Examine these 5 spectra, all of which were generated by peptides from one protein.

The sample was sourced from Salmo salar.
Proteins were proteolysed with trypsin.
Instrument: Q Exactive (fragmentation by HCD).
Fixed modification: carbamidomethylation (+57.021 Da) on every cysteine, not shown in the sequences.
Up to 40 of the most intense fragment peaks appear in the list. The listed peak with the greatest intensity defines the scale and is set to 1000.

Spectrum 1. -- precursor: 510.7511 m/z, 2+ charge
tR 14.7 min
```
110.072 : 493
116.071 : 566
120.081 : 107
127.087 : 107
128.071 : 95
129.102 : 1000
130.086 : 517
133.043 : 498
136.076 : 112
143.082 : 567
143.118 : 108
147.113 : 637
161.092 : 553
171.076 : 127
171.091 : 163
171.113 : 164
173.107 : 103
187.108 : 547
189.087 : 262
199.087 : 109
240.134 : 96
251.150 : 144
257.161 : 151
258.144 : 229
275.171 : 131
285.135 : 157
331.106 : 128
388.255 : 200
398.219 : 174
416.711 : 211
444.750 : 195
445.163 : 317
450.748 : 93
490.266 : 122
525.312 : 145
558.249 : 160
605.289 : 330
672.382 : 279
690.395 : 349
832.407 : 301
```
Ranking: {"STCFHLQK": "99%"}
Matched peaks: 129.102 y1-H2O; 147.113 y1; 161.092 a2; 130.086 y1-NH3; 133.043 C(cam) immonium; 110.072 H immonium; 445.163 int(CFH); 832.407 y6; 672.382 y5; 189.087 b2; 258.144 y2-NH3; 416.711 y6++; 388.255 y3; 398.219 int(FHL); 558.249 int(CFHL); 285.135 int(FH); 257.161 y2-H2O; 525.312 y4; 251.150 int(HL); 275.171 y2; 331.106 b3-H2O; 171.076 b2-H2O; 120.081 F immonium

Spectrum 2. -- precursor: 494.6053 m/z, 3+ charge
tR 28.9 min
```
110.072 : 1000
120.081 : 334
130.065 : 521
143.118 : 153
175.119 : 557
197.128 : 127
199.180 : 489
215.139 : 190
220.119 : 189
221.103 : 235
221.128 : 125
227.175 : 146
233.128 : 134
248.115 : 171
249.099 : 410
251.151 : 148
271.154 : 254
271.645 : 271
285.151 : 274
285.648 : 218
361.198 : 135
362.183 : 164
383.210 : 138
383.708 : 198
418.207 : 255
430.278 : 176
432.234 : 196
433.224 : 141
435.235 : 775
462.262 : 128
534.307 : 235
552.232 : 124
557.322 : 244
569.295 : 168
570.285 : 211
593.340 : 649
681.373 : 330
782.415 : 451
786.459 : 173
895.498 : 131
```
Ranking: {"QHLAHLTFVPYR": "99%"}
Matched peaks: 110.072 H immonium; 435.235 y3; 175.119 y1; 782.415 y6; 249.099 b2-NH3; 120.081 F immonium; 681.373 y5; 285.151 b5-H2O++; 418.207 y3-NH3; 534.307 y4; 285.648 b5-NH3++; 570.285 b5-NH3; 432.234 b4-H2O; 215.139 int(LT); 248.115 b2-H2O; 569.295 b5-H2O; 362.183 b3-NH3; 251.151 int(HL); 433.224 b4-NH3; 361.198 b3-H2O; 895.498 y7; 197.128 int(VP)

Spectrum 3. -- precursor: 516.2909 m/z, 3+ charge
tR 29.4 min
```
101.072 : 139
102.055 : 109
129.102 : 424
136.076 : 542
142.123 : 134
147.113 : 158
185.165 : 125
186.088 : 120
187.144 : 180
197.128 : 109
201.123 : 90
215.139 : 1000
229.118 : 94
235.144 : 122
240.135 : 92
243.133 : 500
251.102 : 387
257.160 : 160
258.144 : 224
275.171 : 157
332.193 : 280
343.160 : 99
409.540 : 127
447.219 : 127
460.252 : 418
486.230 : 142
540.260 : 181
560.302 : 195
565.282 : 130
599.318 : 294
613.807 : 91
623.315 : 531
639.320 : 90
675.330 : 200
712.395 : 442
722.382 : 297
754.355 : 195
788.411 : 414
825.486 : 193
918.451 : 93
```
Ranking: {"KQNDLLLVYGQQK": "99%"}
Matched peaks: 136.076 Y immonium; 623.315 y5; 712.395 b6; 129.102 y1-H2O; 460.252 y4; 722.382 y6; 599.318 b5; 258.144 y2-NH3; 825.486 b7; 257.160 b2; 147.113 y1; 275.171 y2; 486.230 b4; 101.072 Q immonium; 343.160 int(NDL); 240.135 b2-NH3

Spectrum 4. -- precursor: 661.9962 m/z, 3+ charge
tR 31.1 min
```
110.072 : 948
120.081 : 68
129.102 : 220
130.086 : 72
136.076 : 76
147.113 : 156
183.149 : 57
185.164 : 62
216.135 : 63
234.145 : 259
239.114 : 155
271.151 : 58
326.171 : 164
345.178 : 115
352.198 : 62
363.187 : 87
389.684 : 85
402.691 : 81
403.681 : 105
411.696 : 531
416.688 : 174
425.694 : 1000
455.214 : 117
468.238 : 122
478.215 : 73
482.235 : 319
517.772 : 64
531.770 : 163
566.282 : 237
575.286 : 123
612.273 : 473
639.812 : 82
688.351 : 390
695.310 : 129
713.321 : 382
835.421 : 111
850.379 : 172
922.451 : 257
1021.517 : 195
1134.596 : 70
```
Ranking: {"RNPEDTHLVSFPLDESK": "99%"}
Matched peaks: 425.694 b7++; 110.072 H immonium; 612.273 b5; 688.351 y6; 713.321 b6; 482.235 b8++; 234.145 y2; 922.451 y8; 566.282 b10-H2O++; 129.102 y1-H2O; 1021.517 y9; 416.688 b7-H2O++; 850.379 b7; 326.171 int(PLD); 531.770 b9++; 147.113 y1; 239.114 int(TH); 695.310 b6-H2O; 575.286 b10++; 455.214 int(PLDE); 345.178 y3-H2O; 835.421 y7; 363.187 y3; 639.812 b11-H2O++; 478.215 y4; 130.086 y1-NH3; 1134.596 y10; 120.081 F immonium; 216.135 y2-H2O; 352.198 int(THL); 271.151 b2

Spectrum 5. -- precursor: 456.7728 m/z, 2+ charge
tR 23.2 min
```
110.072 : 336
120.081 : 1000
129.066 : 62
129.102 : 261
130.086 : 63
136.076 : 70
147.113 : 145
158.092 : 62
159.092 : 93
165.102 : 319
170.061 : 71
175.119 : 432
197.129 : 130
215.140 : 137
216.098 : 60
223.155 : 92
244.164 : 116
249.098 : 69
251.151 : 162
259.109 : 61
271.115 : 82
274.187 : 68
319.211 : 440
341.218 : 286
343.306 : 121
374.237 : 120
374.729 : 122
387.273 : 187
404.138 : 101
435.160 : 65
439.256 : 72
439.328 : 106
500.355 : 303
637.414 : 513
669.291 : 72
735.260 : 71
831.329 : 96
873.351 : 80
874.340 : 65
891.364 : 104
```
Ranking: {"FQHLLVR": "99%"}
Matched peaks: 120.081 F immonium; 637.414 y5; 319.211 y5++; 175.119 y1; 110.072 H immonium; 500.355 y4; 387.273 y3; 251.151 int(HL); 374.729 y6-NH3++; 223.155 int(HL-CO); 274.187 y2; 158.092 y1-NH3; 259.109 b2-NH3

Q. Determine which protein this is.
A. Uncharacterized protein (LOC106570873, A0ABM3CXL7).